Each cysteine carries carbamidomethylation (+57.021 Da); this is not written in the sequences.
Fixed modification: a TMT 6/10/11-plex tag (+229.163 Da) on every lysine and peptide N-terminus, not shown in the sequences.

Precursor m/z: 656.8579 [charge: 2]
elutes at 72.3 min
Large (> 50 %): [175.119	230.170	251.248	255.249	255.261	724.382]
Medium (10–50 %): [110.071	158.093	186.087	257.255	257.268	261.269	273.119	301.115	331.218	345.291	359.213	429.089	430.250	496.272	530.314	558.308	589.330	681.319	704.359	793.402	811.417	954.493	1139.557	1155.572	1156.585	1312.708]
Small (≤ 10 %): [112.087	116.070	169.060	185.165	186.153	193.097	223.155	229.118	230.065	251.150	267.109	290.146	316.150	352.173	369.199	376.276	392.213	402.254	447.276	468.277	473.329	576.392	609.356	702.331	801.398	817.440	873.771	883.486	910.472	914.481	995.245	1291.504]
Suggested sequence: EHIDSVLDR
Match confidence: confident, 99%
Other contenders: n/a
PTMs: only the fixed ones | Bond coverage: 7 of 8 | Protein: Tubulin alpha chain (A0A3Q2E6D1) | Protein positions: 113-121 | Taxon: Cyprinodon variegatus | Order not fixed by the main ion series: V6-L7
Peak annotations: 110.071: Imm-H | 112.087: Imm-R-NH3 | 158.093: y1-NH3 | 175.119: y1 | 230.170: tag ion | 273.119: y2-NH3 | 290.146: y2 | 316.150: int IDS | 331.218: a1 | 359.213: b1 | 468.277: a2 | 496.272: b2 | 589.330: y5 | 609.356: b3 | 704.359: y6 | 724.382: b4 | 793.402: b5-H2O | 811.417: b5 | 817.440: y7 | 954.493: y8 | 1312.708: precursor

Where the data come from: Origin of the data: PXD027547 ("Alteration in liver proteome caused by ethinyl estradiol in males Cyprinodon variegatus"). The sample derives from Cyprinodon variegatus. Recorded for this sample: run type: fraction series; material: liver; sex: male; TMT mix: 5 ethinyl estradiol 100 ng/L pools and 5 solvent control (DMSO) pools; time: 7 days exposure. The protease used was trypsin. Recorded on LTQ Orbitrap Elite.